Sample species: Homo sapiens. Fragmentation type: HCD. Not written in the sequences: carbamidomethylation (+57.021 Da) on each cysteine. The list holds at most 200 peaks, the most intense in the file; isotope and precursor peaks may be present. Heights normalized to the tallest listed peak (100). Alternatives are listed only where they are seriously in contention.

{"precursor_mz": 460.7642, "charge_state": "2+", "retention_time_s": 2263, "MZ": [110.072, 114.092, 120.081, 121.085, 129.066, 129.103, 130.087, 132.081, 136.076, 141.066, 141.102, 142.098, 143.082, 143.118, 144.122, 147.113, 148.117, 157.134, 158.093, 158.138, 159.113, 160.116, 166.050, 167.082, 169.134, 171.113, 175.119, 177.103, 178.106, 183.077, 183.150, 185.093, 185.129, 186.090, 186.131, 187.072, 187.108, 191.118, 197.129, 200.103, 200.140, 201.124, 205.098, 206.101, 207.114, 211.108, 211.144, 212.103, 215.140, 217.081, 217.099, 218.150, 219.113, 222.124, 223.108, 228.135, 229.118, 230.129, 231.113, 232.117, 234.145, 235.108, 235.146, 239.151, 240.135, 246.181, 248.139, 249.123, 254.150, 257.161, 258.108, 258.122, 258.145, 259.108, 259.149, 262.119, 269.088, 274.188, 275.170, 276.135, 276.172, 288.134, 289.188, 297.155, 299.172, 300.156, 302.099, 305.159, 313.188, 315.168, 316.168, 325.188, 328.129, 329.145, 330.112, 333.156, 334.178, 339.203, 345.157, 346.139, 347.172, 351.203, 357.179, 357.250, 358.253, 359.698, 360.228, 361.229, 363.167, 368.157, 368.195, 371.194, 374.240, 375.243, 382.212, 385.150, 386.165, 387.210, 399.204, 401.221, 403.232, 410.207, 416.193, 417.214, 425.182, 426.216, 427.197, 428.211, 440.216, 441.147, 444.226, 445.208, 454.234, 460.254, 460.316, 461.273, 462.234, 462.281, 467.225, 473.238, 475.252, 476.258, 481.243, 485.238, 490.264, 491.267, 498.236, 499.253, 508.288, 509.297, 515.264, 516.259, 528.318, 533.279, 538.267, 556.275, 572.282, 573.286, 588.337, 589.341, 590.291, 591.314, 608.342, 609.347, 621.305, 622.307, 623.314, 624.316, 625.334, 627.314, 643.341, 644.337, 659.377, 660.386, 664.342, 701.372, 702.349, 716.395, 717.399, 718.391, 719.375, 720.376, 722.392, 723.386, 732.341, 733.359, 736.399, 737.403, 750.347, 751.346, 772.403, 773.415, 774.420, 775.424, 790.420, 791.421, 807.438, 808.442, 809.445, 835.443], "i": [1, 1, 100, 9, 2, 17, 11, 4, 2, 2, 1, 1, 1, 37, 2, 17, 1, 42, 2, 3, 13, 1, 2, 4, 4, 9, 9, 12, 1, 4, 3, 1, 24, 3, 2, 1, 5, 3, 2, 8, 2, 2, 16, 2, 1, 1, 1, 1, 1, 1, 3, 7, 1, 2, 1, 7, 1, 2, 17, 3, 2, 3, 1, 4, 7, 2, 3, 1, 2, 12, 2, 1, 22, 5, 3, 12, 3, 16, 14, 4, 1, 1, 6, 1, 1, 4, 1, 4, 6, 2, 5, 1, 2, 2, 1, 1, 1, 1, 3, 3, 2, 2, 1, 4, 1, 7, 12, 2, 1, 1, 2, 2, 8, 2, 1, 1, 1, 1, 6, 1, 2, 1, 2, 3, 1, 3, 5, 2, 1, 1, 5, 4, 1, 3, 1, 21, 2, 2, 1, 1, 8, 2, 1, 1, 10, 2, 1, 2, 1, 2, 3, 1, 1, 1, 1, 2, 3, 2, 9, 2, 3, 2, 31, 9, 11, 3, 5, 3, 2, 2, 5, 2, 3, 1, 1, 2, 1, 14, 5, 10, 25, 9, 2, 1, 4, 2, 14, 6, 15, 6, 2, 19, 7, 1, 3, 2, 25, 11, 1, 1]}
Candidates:
- IAQFSVQK: 85%
- LAQFSVQK: 15%
PTMs: none; Molecular formula: C42H69N11O12; Monoisotopic mass: 919.5127 Da; Explained intensity: 49%; Bonds covered: 6 of 7; Residues whose order the peaks leave open: F4-S5
Peak labels for the leading candidate:
120.08 → F immonium
157.13 → a2
608.34 → y5
807.44 → y7
719.38 → y6-NH3
185.13 → b2
258.15 → y2-NH3
147.11 → y1
129.10 → y1-H2O
275.17 → y2
736.40 → y6
159.11 → int SV-CO
257.16 → y2-H2O
808.44 → y7 M+1
130.09 → y1-NH3
718.39 → y6-H2O
121.09 → F immonium M+1
720.38 → y6-NH3 M+1
609.35 → y5 M+1
374.24 → y3
200.10 → int AQ
359.70 → y6-H2O^2
228.14 → int VQ
737.40 → y6 M+1
313.19 → b3
316.17 → int FSV-H2O
187.11 → int SV
276.14 → int QF
158.14 → a2 M+1
217.10 → int FS-H2O
345.16 → int QFS-H2O
235.11 → int FS
259.15 → y2-NH3 M+1
248.14 → int QF-CO
315.17 → int SVQ
462.23 → int QFSV
200.14 → int VQ-CO
591.31 → y5-NH3
347.17 → int AQF
375.24 → y3 M+1
186.13 → b2 M+1
334.18 → int FSV
160.12 → int SV-CO M+1
363.17 → int QFS
276.17 → y2 M+1
809.45 → y7 M+2
297.16 → int SVQ-H2O
148.12 → y1 M+1
207.11 → int FS-CO